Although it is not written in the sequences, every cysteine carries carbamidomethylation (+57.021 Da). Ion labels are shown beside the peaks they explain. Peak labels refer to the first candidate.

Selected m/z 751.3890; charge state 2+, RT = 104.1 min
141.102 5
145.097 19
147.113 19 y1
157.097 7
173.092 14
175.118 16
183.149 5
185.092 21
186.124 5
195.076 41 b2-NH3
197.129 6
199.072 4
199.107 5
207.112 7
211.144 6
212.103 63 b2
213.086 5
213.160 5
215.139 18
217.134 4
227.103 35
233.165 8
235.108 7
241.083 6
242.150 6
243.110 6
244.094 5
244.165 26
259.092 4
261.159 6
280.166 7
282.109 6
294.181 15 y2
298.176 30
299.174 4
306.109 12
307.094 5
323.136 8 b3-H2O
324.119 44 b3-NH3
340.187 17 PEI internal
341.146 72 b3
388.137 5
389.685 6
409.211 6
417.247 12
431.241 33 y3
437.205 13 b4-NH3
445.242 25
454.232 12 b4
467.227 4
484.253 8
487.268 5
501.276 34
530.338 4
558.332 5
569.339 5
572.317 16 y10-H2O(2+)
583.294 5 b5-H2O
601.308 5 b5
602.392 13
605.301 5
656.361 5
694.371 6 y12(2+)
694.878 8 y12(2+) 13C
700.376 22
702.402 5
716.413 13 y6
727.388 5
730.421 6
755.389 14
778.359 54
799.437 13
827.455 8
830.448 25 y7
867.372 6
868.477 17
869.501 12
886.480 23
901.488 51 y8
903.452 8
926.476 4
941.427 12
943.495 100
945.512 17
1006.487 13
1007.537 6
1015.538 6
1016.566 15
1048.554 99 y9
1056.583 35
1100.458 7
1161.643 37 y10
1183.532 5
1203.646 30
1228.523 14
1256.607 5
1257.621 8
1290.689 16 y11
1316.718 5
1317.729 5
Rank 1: NPEIFANTLAHFK
Confidence: fairly high, 90%
Formula: C70H104N18O19; Theoretical neutral mass: 1500.7725 Da; Error: -6.0 ppm; Matched intensity: 40%; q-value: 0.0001; Precursor neutral mass: 1500.763 Da
Another precursor seems to contribute: SPIFLGSVQAPGATR [z=2] - y1 175.118, b2 185.092, b3 298.176, b4 445.242, y5 501.276, b5 558.332, y7 700.376, y8 799.437, y9 886.480, y10 943.495, y11 1056.583, y12 1203.646

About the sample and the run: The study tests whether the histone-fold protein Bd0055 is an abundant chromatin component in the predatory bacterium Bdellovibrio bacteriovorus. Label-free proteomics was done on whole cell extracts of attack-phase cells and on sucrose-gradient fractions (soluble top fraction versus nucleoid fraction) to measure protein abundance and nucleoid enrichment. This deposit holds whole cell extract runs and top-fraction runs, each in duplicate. Cleaved with trypsin. Method used for fragmentation: HCD.